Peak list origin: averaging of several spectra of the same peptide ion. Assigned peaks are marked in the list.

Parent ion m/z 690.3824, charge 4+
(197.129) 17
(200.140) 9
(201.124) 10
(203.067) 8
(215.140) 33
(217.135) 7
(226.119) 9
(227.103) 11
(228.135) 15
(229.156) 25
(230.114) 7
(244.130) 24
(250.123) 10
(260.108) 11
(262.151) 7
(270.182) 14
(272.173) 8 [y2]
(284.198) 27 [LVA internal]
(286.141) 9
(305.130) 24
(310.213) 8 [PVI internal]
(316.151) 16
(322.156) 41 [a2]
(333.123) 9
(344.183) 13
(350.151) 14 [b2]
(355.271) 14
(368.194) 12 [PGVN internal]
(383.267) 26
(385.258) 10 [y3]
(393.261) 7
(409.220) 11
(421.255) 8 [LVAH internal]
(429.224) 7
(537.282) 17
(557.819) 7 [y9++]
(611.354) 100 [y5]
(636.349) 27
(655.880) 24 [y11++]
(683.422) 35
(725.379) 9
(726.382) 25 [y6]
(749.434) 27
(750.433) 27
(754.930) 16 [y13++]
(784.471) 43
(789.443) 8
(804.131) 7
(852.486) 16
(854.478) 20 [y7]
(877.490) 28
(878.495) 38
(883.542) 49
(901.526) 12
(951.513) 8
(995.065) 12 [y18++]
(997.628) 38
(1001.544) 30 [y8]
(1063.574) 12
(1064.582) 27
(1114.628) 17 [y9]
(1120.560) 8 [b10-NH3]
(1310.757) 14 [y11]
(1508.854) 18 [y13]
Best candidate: WYLVAHPGVNIPTPVIFKDPELPR
Confidence in the match: 99%
Calculated monoisotopic mass: 2757.5006 Da
Backbone bonds with an ion: 11 of 23
Order taken from the database: W1-Y2, L3-H6, P7-I11, P12-T13, P14-V15, P20-E21, P23-R24

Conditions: In terms of species, the sample is from Escherichia coli. Precursor fragmentation: HCD.